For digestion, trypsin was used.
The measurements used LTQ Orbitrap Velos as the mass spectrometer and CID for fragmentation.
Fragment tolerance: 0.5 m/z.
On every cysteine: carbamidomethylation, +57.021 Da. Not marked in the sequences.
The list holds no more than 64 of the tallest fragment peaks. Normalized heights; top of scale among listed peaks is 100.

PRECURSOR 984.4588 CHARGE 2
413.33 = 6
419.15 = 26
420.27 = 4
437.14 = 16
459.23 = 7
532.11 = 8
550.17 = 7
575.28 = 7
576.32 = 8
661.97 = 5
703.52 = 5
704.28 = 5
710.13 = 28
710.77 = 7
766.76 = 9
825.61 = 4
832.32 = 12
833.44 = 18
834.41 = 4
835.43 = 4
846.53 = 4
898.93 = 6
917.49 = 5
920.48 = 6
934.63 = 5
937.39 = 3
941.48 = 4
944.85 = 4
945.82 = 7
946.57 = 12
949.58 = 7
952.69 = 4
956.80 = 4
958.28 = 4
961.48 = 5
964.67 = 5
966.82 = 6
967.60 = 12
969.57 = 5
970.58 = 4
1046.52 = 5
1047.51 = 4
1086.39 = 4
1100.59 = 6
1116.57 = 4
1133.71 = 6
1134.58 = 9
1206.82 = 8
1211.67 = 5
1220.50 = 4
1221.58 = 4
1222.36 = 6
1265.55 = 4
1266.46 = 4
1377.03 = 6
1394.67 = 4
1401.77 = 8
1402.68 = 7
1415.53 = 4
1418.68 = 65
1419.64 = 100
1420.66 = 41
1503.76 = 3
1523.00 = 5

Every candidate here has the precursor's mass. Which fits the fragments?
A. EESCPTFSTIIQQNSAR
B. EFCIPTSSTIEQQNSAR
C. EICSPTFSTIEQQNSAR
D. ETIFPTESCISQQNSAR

Best fit: B
Matching the b and y ions to the spectrum gives 4 for A, 15 for B, 8 for C and 4 for D.

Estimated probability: 0.99
Peak assignments:
419.15,b3-H2O
420.27,b3-H2O 13C
437.14,b3
550.17,b4
575.28,y5
710.13,y13++
766.76,y14++
832.32,y7
846.53,y15++
1046.52,y9
1047.51,y9 13C
1116.57,y10-NH3
1220.50,y11
1265.55,b11
1266.46,b11 13C
1401.77,y13-NH3
1402.68,y13-NH3 13C
1418.68,y13
1503.76,b13-H2O